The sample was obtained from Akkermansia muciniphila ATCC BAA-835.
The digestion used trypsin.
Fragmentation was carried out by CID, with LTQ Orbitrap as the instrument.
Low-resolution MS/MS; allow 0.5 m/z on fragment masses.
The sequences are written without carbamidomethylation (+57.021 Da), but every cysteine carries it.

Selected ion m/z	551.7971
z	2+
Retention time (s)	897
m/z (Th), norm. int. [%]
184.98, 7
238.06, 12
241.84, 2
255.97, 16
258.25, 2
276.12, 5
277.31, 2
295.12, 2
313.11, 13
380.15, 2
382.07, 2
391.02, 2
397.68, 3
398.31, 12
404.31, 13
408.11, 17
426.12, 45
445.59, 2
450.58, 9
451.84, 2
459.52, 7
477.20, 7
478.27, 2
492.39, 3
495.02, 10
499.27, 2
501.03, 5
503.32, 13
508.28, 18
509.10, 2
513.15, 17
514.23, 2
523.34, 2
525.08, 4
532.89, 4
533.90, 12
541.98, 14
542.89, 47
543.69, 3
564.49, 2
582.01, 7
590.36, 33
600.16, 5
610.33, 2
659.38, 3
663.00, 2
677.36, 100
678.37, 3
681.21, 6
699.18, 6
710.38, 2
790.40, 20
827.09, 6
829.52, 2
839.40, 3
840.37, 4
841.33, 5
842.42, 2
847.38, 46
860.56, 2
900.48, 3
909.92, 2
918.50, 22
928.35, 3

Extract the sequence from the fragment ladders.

The precursor appears at m/z 551.7971 with charge 2+; its neutral mass is 1101.580 Da.

y series (read from the C-terminus; start 19.018, water plus a proton):
y2 276.12: +257.10 = perhaps A + W, or C(+57.02) + P, or E + K/Q, or R + T (order unknown)
y3 404.31: +128.19 = K/Q
y4 503.32: +99.01 = V
y5 590.36: +87.04 = S
y6 677.36: +87.00 = S
y7 790.40: +113.04 = L/I
y8 847.38: +56.98 = G
y9 918.50: +71.12 = A
Mass difference, last y ion to MH+: 184.09 = perhaps A + L/I, or P + S (order unknown)

b ladder, starting at 1.007 for a proton, read from the N-terminus:
b2 184.98: +183.97 = perhaps A + L/I, or P + S (order unknown)
b3 255.97: +70.99 = A
b4 313.11: +57.14 = G
b5 426.12: +113.01 = L/I
b6 513.15: +87.03 = S
b7 600.16: +87.01 = S
b8 699.18: +99.02 = V
b10 928.35: +229.17 = perhaps D + N, or K/Q + T (order unknown)
MH+ less water exceeds the last b ion by 156.23, corresponding to R

Between the cleavages of b 928.35 and y 276.12, by the precursor mass: 100.88 = T

Sequence with mass gaps: [183.97 Da]AGLSSV(K/Q)TR. Read L as L or I.

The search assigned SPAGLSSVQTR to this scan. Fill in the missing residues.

SP weighs 184.085, for the gap of 183.97.
Peptide mass: 1101.578 Da (calculated).

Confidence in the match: 99%
What each peak is: 184.98 is b2 | 238.06 is b3-H2O | 255.97 is b3 | 276.12 is y2 | 295.12 is b4-H2O | 313.11 is b4 | 404.31 is y3 | 408.11 is b5-H2O | 426.12 is b5 | 495.02 is b6-H2O | 503.32 is y4 | 508.28 is y10++ | 513.15 is b6 | 514.23 is b6 M+1 | 542.89 is p-H2O++ | 590.36 is y5 | 600.16 is b7 | 659.38 is y6-H2O | 677.36 is y6 | 678.37 is y6 M+1 | 681.21 is b8-H2O | 699.18 is b8 | 790.40 is y7 | 847.38 is y8 | 918.50 is y9 | 928.35 is b10